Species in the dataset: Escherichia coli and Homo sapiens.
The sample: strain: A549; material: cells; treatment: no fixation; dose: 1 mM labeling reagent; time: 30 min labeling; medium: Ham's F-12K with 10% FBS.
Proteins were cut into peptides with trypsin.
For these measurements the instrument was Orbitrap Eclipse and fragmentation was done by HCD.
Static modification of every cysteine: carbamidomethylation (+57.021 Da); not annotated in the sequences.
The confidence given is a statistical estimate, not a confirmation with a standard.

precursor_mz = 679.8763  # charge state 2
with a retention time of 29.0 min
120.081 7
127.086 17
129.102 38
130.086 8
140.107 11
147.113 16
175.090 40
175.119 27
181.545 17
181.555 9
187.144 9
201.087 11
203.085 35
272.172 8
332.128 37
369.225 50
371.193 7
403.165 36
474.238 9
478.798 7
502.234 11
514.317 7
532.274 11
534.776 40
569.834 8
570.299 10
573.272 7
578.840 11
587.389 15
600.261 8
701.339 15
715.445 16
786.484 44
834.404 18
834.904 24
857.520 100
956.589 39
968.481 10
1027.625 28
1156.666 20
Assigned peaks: y1-H2O at 129.102 | y1-NH3 at 130.086 | y1 at 147.113 | a2 at 175.090 | int EA at 201.087 | b2 at 203.085 | b3 at 332.128 | int EAVA at 371.193 | b4 at 403.165 | a5 at 474.238 | y9 2+ at 478.798 | b5 at 502.234 | y10 2+ at 514.317 | y11-H2O 2+ at 569.834 | b6 at 573.272 | y11 2+ at 578.840 | y5 at 587.389 | y6 at 715.445 | y7 at 786.484 | y8 at 857.520 | y9 at 956.589 | y10 at 1027.625 | y11 at 1156.666
Candidates:
#1 AMEAVAAQGK(prop)AKK (0.55)
#2 AMEAVAAQGKAK(prop)K (0.35)
Localization is not certain.
Source protein: Phosphoglycerate mutase 1 (PGAM1, P18669)
Protein positions: 242-254
Organism: Homo sapiens
Measured neutral mass: 1357.738 Da